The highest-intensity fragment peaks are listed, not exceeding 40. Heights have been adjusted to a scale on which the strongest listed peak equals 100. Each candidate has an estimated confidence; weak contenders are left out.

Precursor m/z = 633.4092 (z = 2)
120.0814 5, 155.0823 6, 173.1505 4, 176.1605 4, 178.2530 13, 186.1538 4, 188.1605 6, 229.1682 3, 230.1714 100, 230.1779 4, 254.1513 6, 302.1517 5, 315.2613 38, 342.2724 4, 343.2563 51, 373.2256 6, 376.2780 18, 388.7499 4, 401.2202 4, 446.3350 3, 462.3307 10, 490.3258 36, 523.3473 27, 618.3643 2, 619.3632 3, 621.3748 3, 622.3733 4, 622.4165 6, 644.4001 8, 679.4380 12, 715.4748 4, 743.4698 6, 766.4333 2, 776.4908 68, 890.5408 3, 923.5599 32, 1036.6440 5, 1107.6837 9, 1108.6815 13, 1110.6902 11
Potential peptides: {"[TMT6plex]-IFPGVFK[TMT6plex]": 0.99}
Modifications: a TMT 6/10/11-plex tag on the N-terminus and a TMT 6/10/11-plex tag on K7
Formula: C58[13C]8H102N10[15N]2O12
Monoisotopic mass: 1264.7949 Da
Error: +7.0 ppm
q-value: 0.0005
Protein match: UPF0182 protein DSY1630 (DSY1630, Q24X23)
Peak identities:
120.0814 5 immonium F, 155.0823 6 internal PG, 173.1505 4 ?, 176.1605 4 ?, 178.2530 13 ?, 186.1538 4 ?, 188.1605 6 ?, 229.1682 3 ?, 230.1714 100 cleaved tag, 230.1779 4 ?, 254.1513 6 internal PGV, 302.1517 5 internal FPG, 315.2613 38 a_1, 342.2724 4 ?, 343.2563 51 b_1, 373.2256 6 ?, 376.2780 18 y_1, 388.7499 4 y_5++, 401.2202 4 internal FPGV, 446.3350 3 ?, 462.3307 10 a_2, 490.3258 36 b_2, 523.3473 27 y_2, 618.3643 2 ?, 619.3632 3 ?, 621.3748 3 ?, 622.3733 4 ?, 622.4165 6 y_3, 644.4001 8 b_4, 679.4380 12 y_4, 715.4748 4 a_5, 743.4698 6 b_5, 766.4333 2 ?, 776.4908 68 y_5, 890.5408 3 b_6, 923.5599 32 y_6, 1036.6440 5 ?, 1107.6837 9 ?, 1108.6815 13 ?, 1110.6902 11 ?

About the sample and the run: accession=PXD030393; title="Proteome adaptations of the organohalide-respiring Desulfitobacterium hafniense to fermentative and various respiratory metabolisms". Material from Desulfitobacterium hafniense DCB-2 was analysed. Recorded for this sample: strain: DCB-2; material: cells; extract: OFF-Gel peptide fraction; fraction: 12. Proteolysis: trypsin. These are HCD spectra acquired on Orbitrap Fusion Lumos.